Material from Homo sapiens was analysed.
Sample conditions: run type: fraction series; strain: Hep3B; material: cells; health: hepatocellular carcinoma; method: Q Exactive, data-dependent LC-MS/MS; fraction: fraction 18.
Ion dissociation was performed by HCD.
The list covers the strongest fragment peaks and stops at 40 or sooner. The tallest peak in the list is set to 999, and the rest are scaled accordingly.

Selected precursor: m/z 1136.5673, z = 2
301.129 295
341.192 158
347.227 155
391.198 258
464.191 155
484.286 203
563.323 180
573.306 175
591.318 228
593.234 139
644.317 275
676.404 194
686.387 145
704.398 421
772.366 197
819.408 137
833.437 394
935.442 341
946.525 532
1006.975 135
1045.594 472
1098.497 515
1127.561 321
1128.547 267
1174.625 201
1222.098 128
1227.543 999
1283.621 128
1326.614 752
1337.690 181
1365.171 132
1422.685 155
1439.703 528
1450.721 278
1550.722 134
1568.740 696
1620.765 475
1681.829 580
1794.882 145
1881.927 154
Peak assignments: [(347.23, "y3 +SLK"), (484.29, "y4 +H"), (644.32, "y5 +C(+57.02)"), (772.37, "y6 +Q"), (935.44, "y7 +Y"), (1098.50, "y8 +Y"), (1227.54, "y9 +E"), (1326.61, "y10 +V"), (1439.70, "y11 +L"), (1568.74, "y12 +E"), (1681.83, "y13 +L"), (1794.88, "y14 +L"), (1881.93, "y15 +S"), (391.20, "b3 +KFD"), (591.32, "b5 +SL"), (704.40, "b6 +L"), (833.44, "b7 +E"), (946.53, "b8 +L"), (1045.59, "b9 +V"), (1174.63, "b10 +E"), (1337.69, "b11 +Y"), (1006.98, "b16++"), (1422.69, "y11-NH3"), (1550.72, "y12-H2O"), (573.31, "b5-H2O"), (686.39, "b6-H2O"), (676.40, "a6"), (1127.56, "precursor-H2O++")]
Proposed peptide: KFDSLLELVEYYQC(+57.02)HSLK (99%)
Mods: carbamidomethylation on C14
Molecular formula: C104H158N24O31S
Calculated mass: 2271.1246 Da
Protein match: Guanine nucleotide exchange factor VAV2 (VAV2, P52735)
Position in protein: 736-753
Species: Homo sapiens